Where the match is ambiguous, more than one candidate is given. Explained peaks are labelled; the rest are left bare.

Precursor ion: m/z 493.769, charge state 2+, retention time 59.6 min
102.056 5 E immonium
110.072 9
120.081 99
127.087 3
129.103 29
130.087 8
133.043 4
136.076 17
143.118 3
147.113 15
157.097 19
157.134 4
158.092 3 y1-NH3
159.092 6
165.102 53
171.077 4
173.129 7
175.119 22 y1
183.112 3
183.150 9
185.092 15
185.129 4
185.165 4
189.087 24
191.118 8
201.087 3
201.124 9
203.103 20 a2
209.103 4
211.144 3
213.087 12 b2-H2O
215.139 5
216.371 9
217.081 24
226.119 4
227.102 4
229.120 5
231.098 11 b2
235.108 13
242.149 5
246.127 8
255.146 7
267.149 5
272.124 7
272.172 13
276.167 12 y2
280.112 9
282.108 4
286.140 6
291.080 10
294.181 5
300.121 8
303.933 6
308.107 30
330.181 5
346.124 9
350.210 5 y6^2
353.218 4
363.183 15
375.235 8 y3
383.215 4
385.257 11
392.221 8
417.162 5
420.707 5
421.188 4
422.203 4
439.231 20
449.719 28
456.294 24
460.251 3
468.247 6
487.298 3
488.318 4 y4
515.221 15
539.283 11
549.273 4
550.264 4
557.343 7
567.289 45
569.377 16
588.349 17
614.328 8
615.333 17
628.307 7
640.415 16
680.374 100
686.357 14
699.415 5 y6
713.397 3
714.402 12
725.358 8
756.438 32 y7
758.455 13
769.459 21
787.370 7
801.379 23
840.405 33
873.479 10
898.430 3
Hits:
  TEGPNLVTR [90%]
PTMs: none | Share of listed intensity explained: 11% | From protein: Albumin (Alb, P07724) | Protein positions: 594-602 | Taxon: Mus musculus | Cleavage: one end was not made by the enzyme | Order not fixed by the main ion series: T1-E2, P4-N5
Probably co-isolated: SEEALALPR, charge 2, m/z 493.27; its peaks: b2 217.081 | y2 272.172 | b3 346.124 | y3 385.257 | b4 417.162 | y4 456.294 | y5 569.377 | y6 640.415 | y7 769.459

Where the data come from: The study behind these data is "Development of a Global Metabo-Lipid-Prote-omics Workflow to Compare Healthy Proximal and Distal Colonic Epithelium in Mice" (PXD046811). This one is from Mus musculus. The digesting enzyme was trypsin. Mass spectrometer: Q Exactive HF-X. Fragmentation method: HCD.